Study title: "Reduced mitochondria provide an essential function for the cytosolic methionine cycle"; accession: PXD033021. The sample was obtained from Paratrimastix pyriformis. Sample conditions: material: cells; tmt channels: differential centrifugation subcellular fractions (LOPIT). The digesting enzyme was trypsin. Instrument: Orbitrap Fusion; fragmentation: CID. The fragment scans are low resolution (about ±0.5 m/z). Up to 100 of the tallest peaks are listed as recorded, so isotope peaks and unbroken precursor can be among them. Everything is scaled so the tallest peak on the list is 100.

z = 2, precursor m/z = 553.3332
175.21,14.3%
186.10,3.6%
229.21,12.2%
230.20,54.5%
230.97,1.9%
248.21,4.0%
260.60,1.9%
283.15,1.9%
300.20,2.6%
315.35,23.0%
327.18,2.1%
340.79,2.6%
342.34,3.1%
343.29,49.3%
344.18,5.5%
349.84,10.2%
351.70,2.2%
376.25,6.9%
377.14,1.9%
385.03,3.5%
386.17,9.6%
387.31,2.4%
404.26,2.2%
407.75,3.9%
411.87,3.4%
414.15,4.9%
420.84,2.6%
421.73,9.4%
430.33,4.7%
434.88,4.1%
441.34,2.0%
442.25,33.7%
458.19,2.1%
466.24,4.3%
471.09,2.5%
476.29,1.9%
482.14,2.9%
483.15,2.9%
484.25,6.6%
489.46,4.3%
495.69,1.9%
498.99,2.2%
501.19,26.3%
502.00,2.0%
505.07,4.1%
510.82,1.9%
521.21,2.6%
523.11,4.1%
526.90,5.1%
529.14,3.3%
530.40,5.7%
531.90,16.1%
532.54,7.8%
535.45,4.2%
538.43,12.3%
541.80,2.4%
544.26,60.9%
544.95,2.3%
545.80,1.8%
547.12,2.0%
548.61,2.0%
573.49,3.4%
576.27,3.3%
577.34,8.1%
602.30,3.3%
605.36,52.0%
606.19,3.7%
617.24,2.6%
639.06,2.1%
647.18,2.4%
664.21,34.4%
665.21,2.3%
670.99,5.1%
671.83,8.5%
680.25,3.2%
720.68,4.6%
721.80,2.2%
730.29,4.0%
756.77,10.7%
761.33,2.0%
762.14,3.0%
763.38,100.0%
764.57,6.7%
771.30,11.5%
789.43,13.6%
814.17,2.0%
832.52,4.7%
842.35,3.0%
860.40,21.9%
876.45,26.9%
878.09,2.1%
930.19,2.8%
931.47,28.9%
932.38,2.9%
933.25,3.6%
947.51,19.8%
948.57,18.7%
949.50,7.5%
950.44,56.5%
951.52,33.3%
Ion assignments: y1+ at 175.21, a1+ at 315.35, b1+ at 343.29, y4-H2O+ at 386.17, y4-H2O+ M+1 at 387.31, y4+ at 404.26, b2+ at 442.25, y5+ at 501.19, y5+ M+1 at 502.00, p-H2O++ at 544.26, a3+ at 577.34, b3+ at 605.36, b3+ M+1 at 606.19, y6+ at 664.21, y6+ M+1 at 665.21, y7+ at 763.38, y7+ M+1 at 764.57, b5+ at 789.43, b6-H2O+ at 842.35, b6+ at 860.40, b7+ at 931.47, b7+ M+1 at 932.38
Putative peptide: (+229.16)-IVYPSAAR, almost certain, 99%
Calculated monoisotopic mass: 1104.6494 Da
Precursor error: +2.2 ppm
Explained intensity: 49%
Cleavages seen: 7 of 7
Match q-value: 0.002
Protein: HECT E3 ubiquitin ligase (PAPYR_11101, A0ABQ8U8Q8)
Order not fixed by the main ion series: none